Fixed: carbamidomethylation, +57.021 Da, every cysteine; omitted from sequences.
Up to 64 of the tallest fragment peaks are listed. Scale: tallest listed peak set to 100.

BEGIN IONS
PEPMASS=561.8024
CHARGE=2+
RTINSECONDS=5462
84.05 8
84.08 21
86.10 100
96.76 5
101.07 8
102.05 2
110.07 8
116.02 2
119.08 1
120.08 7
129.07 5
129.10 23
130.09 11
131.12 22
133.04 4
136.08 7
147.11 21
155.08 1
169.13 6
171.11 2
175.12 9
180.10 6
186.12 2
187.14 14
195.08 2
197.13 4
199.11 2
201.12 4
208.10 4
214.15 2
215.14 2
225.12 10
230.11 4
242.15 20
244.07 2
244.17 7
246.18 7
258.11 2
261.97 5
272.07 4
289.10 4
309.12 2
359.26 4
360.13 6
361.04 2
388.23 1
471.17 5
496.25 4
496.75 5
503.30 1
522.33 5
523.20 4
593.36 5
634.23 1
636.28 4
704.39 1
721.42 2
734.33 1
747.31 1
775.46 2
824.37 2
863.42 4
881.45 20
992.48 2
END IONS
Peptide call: IQCQAYIVK, high, 99%
Chemical formula: C50H83N13O14S | Backbone bonds with an ion: 7 of 8 | Source protein: Gamma-glutamylcyclotransferase family protein (TRIADDRAFT_17273, B3RQ82) | Protein positions: 112-120 | Residues the ladder does not order: I1-Q2
Assignments: 86.10 (Imm-L/I), 129.10 (y1-H2O), 84.08 (Imm-K-NH3), 147.11 (y1), 242.15 (b2), 881.45 (y7), 130.09 (y1-NH3), 225.12 (b2-NH3), 84.05 (Imm-Q-NH3), 101.07 (Imm-Q), 136.08 (Imm-Y), 246.18 (y2), 360.13 (internal CQA), 522.33 (y4), 593.36 (y5), 523.20 (internal CQAY), 289.10 (internal QC), 359.26 (y3), 133.04 (Imm-C(cam)), 721.42 (y6), 214.15 (a2), 992.48 (y8-NH3), 704.39 (y6-NH3), 747.31 (b6-NH3)

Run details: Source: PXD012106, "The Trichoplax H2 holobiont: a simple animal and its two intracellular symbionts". The sample was sourced from Trichoplax sp. H2. Conditions of this sample: material: whole animals. Enzyme: trypsin. Mass spectrometer: Q Exactive. Fragmentation method: HCD.